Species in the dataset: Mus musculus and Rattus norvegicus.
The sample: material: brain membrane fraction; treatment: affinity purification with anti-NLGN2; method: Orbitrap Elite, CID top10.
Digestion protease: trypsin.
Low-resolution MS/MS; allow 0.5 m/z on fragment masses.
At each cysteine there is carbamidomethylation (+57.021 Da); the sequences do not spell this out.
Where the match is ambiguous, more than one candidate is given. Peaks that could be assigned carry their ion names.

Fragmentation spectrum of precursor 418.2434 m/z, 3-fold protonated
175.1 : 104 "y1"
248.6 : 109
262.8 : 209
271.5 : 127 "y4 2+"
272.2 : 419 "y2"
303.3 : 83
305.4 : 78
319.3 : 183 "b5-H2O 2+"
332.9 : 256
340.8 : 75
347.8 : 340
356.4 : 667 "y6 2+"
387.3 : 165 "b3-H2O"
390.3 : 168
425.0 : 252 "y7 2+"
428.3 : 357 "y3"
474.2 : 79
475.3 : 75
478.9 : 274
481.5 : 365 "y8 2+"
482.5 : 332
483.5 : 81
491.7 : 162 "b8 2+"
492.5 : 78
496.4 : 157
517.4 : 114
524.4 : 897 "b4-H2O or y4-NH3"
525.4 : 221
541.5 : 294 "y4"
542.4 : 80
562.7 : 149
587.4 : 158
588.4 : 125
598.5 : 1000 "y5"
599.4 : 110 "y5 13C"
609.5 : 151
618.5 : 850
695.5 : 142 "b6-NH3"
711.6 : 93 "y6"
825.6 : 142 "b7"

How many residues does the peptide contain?
10 residues long.

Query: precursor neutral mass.
Evaluating 3 × (m/z − 1.00728) gives 1251.708 Da.

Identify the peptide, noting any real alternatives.
QYLHIGLK[+27.9949]PR (90%)

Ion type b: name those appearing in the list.
b7 and b8.

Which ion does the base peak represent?
At m/z 598.5: y5, corresponding to the last 5 residues (GLKPR), charge 1+.

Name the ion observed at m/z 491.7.
Ion b8 2+ is the peak at m/z 491.7: the first 8 residues (QYLHIGLK), charge 2+.